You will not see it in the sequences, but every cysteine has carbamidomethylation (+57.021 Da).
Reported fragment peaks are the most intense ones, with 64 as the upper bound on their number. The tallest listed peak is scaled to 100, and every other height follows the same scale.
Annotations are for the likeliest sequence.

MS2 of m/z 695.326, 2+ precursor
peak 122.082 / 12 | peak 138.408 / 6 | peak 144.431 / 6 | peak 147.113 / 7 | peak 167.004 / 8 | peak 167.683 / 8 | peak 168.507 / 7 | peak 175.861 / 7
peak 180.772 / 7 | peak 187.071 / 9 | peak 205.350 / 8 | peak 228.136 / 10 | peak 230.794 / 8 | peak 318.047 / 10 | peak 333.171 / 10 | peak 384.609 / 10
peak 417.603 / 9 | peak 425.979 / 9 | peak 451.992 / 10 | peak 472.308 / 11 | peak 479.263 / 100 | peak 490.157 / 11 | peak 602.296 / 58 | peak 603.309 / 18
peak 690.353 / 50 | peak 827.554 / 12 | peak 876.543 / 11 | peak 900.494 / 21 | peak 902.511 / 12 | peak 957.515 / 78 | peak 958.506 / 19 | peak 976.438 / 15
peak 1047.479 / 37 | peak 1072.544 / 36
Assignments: 147.113 y1, 187.071 b2, 333.171 y3, 479.263 y9(2+), 490.157 b5, 602.296 y11(2+), 690.353 y6, 900.494 y8, 957.515 y9, 1072.544 y10
Candidates: {"ADMDGPLSNRGEK": "confident, 99%"}
Chemical formula: C55H92N18O22S
Calculated monoisotopic mass: 1388.6354 Da
Backbone bonds with an ion: 7 of 12
From protein: LIM/homeobox protein Lhx6 (LHX6, Q9UPM6)
Residues: 345-357
Neutral mass: 1388.637 Da
Order not shown by the fragments: A1-D2, P6-L7, S8-R10, G11-E12

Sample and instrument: organism=Homo sapiens. Cleaved with trypsin. Fragmentation type: HCD.